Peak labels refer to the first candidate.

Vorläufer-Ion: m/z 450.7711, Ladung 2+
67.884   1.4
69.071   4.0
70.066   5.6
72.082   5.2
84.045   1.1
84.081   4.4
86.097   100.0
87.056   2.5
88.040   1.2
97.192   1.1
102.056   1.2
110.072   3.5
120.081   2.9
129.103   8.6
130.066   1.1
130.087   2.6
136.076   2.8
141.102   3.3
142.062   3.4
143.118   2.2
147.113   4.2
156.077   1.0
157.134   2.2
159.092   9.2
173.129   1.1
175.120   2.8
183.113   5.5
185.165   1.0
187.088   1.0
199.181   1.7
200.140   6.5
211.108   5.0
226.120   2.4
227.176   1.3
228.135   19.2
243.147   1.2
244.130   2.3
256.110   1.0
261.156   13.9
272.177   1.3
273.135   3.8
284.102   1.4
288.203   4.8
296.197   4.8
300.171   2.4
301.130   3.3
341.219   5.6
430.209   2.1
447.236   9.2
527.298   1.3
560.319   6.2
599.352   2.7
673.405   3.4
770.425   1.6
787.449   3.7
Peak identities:
* 147.113 = y1
* 261.156 = y2
* 447.236 = y3
* 560.319 = y4
* 673.405 = y5
* 787.449 = y6
* 228.135 = b2
* 341.219 = b3
* 129.103 = y1-H2O
* 130.087 = y1-NH3
* 243.147 = y2-H2O
* 244.130 = y2-NH3
* 430.209 = y3-NH3
* 770.425 = y6-NH3
* 211.108 = b2-NH3
* 200.140 = a2
* 199.181 = int IL-CO
* 227.176 = int IL
* 272.177 = int LW-CO
* 273.135 = int WN-CO
* 300.171 = int LW
* 301.130 = int WN
* 527.298 = int NILW
* 84.081 = imm K-NH3
* 86.097 = imm L/I
* 87.056 = imm N
* 159.092 = imm W
Peptide: INILWNK
How sure: 50%
Next best: INIIWNK (confidence 50%)
Leucine and isoleucine cannot be told apart here.

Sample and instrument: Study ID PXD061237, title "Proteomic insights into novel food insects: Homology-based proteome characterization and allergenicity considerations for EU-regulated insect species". Conditions of this sample: material: dried whole insect powder. The digestion used trypsin. Instrument of acquisition: Q Exactive HF.